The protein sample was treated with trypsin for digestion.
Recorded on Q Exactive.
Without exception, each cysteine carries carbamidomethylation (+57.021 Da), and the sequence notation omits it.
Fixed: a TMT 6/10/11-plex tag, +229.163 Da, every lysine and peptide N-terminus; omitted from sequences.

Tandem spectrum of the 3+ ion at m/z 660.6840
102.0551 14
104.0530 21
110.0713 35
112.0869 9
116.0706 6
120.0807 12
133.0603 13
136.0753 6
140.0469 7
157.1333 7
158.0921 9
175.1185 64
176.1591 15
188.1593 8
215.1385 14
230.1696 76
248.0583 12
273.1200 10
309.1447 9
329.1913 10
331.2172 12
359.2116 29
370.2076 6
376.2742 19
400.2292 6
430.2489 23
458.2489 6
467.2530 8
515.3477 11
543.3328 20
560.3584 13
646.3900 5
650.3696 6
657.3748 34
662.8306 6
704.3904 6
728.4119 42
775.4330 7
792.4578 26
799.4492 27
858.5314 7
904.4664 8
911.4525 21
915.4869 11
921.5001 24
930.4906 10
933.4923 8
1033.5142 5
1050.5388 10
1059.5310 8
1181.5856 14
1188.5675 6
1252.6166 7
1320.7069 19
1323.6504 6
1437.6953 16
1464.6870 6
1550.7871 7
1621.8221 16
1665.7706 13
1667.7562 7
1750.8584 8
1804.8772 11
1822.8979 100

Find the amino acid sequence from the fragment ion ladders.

Precursor (3+) at m/z 660.6840: neutral mass 1979.030 Da.

y series from the C-terminal end, starting value H2O + H+ (19.018):
y1 175.1185: +156.1007 = R
y(n) 792.4578: +617.3393 = a gap that this step does not resolve
y(n) 921.5001: +129.0423 = E
y(n) 1050.5388: +129.0387 = E
y(n) 1181.5856: +131.0468 = M
y(n) 1252.6166: +71.0310 = A
y(n) 1323.6504: +71.0338 = A
y(n) 1437.6953: +114.0449 = N
y(n) 1550.7871: +113.0918 = L/I
y(n) 1621.8221: +71.0350 = A
Step from the last y ion to MH+: 358.22 = E with the terminal +229.16

Start at 1.007 (a proton) and follow the b series from the N-terminus:
b1 359.2116: +358.2043 = E with the terminal +229.16
b2 430.2489: +71.0373 = A
b3 543.3328: +113.0839 = L/I
b4 657.3748: +114.0420 = N
b5 728.4119: +71.0371 = A
b6 799.4492: +71.0373 = A
b7 930.4906: +131.0414 = M
b8 1059.5310: +129.0404 = E
b9 1188.5675: +129.0365 = E

Reading, N- to C-terminus: EALNAAMEE[617.3393]R (unresolved stretches are given as masses). L = Leu or Ile.

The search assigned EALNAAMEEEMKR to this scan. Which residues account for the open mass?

617.3393 Da is EMK(tmt), whose residues add up to 617.341.
Whole peptide: calculated 1979.022 Da, measured 1979.030.

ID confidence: very strong
Peak identities:
y1: 175.1185
y4: 792.4578
y5: 921.5001
y6: 1050.5388
y7: 1181.5856
y8: 1252.6166
y9: 1323.6504
y10: 1437.6953
y11: 1550.7871
y12: 1621.8221
b1: 359.2116
b2: 430.2489
b3: 543.3328
b4: 657.3748
b5: 728.4119
b6: 799.4492
b7: 930.4906
b8: 1059.5310
b9: 1188.5675
y1-NH3: 158.0921
y3-NH3: 646.3900
y4-NH3: 775.4330
y5-NH3: 904.4664
y6-NH3: 1033.5142
a1: 331.2172
int(ALNA): 370.2076
E immonium: 102.0551
M immonium: 104.0530
R-NH3 immonium: 112.0869
intact tag: 230.1696